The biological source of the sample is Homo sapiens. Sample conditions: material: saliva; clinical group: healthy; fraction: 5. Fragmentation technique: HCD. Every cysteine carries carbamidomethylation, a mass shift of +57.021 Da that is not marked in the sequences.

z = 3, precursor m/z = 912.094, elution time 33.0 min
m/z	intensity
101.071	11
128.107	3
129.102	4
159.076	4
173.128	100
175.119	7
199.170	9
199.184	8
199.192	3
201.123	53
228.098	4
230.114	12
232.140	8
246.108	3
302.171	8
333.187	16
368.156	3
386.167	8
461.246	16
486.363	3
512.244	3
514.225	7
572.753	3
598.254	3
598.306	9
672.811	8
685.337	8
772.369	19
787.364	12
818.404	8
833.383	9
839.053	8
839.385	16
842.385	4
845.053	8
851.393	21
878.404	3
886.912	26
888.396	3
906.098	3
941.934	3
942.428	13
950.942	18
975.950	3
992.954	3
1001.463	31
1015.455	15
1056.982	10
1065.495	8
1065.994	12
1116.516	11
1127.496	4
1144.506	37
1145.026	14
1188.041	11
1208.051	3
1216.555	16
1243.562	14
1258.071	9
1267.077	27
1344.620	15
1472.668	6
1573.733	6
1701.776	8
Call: TVTGSGTQTQAGATQTVEQDSSHQTGR isolated at M+1
Match confidence: highly likely
Modifications: none
Monoisotopic mass: 2732.2598 Da
Explained intensity: 83%
Backbone bonds with an ion: 21 of 26
Protein: Cornulin (CRNN, Q9UBG3)
Location: 226-252
Measured neutral mass: 2733.260 Da (M+1 peak)
Order not fixed by the main ion series: T1-V2, S5-T7, G12-A13, Q19-D20
What each peak is: 175.119 (y1) | 232.140 (y2) | 333.187 (y3) | 461.246 (y4) | 598.306 (y5) | 685.337 (y6) | 772.369 (y7) | 1015.455 (y9) | 1144.506 (y10) | 572.753 (y10²⁺) | 1243.562 (y11) | 1344.620 (y12) | 672.811 (y12²⁺) | 1472.668 (y13) | 1573.733 (y14) | 787.364 (y14²⁺) | 1701.776 (y16) | 851.393 (y16²⁺) | 886.912 (y17²⁺) | 950.942 (y18²⁺) | 1001.463 (y19²⁺) | 1065.495 (y20²⁺) | 1188.041 (y23²⁺) | 1216.555 (y24²⁺) | 1267.077 (y25²⁺) | 845.053 (y25³⁺) | 201.123 (b2) | 302.171 (b3) | 842.385 (y16-H2O²⁺) | 878.404 (y17-NH3²⁺) | 941.934 (y18-H2O²⁺) | 942.428 (y18-NH3²⁺) | 992.954 (y19-NH3²⁺) | 1056.982 (y20-NH3²⁺) | 1208.051 (y24-NH3²⁺) | 1258.071 (y25-H2O²⁺) | 173.128 (a2) | 159.076 (internal TG) | 228.098 (internal TGS-H2O) | 230.114 (internal TQ) | 246.108 (internal TGS) | 101.071 (imm Q) | 1065.994 (y20²⁺ isotope)